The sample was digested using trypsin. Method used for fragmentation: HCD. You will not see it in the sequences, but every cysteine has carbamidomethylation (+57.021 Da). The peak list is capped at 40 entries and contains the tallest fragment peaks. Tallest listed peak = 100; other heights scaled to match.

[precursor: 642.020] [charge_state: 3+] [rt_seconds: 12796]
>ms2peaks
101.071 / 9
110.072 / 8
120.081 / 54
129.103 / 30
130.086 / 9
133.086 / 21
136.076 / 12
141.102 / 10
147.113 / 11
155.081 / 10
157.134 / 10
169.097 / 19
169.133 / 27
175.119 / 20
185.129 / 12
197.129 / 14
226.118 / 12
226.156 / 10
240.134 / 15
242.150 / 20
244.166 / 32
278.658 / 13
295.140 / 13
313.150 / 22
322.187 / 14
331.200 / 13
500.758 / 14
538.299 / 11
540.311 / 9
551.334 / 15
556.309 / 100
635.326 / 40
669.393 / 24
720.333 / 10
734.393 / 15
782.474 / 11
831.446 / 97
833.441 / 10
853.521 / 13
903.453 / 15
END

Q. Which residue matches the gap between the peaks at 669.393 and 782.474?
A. A gap of 113.081 fits leucine or isoleucine (L/I), residue mass 113.084.

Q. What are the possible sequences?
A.
* LQANLTFDPAALLPGASPK (prob. 99%)

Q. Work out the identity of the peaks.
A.
mz,ion
101.071,Q immonium
120.081,F immonium
129.103,y1-H2O
130.086,y1-NH3
141.102,int PA-CO
147.113,y1
155.081,int PG
157.134,int AL-CO
169.097,int PA
185.129,int AL
226.118,int PGA
226.156,y2-H2O
240.134,int PAA
242.150,b2
244.166,y2
278.658,y6^2
313.150,int PGAS
331.200,y3
538.299,y6-H2O
540.311,b5
556.309,y6
669.393,y7
782.474,y8
833.441,y17-NH3^2
853.521,y9
903.453,b8